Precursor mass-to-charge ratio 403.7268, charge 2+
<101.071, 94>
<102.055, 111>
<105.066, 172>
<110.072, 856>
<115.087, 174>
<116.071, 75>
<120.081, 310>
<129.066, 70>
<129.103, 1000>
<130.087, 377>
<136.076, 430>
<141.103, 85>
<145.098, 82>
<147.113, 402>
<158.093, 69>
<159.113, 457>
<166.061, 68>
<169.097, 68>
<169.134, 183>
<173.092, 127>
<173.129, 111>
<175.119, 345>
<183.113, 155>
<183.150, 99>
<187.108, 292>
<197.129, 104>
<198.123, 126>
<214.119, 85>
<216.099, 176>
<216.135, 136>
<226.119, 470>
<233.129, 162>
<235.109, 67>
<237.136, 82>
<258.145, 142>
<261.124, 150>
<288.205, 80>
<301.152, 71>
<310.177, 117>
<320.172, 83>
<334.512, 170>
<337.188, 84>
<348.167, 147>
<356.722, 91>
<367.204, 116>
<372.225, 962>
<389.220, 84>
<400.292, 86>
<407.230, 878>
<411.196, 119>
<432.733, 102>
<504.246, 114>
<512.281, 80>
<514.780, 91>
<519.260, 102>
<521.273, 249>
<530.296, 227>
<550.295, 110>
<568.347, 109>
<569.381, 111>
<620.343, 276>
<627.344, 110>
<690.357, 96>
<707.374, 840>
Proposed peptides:
#1 VSVNPYK (prob. 99%)
Chemical formula: C37H59N9O11; Calculated mass: 805.4334 Da; Explained intensity: 42%; Bonds covered: 6 of 6; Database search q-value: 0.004; Protein match: Unconventional myosin-Id (MYO1D, O94832); Location: 47-53; Termini: one end was not made by the enzyme; Order not shown by the fragments: none
Peak labels:
129.103  y1-H2O
407.230  y3
707.374  y6
159.113  a2
136.076  imm. Y
147.113  y1
130.087  y1-NH3
187.108  b2
620.343  y5
521.273  y4
310.177  y2
504.246  y4-NH3
389.220  y3-H2O
301.152  internal-SVN
169.097  b2-H2O

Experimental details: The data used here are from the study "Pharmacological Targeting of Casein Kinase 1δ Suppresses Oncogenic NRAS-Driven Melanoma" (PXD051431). The specimen is from Homo sapiens. The study asks how oncogenic NRAS Q61 mutants are stabilised in melanoma and identifies CK1δ and the deubiquitinase USP46 as regulators. Tandem affinity purification coupled to mass spectrometry was used to find interactors of FLAG-S-tagged NRAS Q61R and USP46, compared with an empty vector control, in melanoma cells. The sample: strain: SK-MEL-103; material: cells; treatment: bait: empty vector (FLAG-S); extract: tandem affinity purification (anti-FLAG then S-protein). The protease used was trypsin. Instrument: Q Exactive; fragmentation: HCD.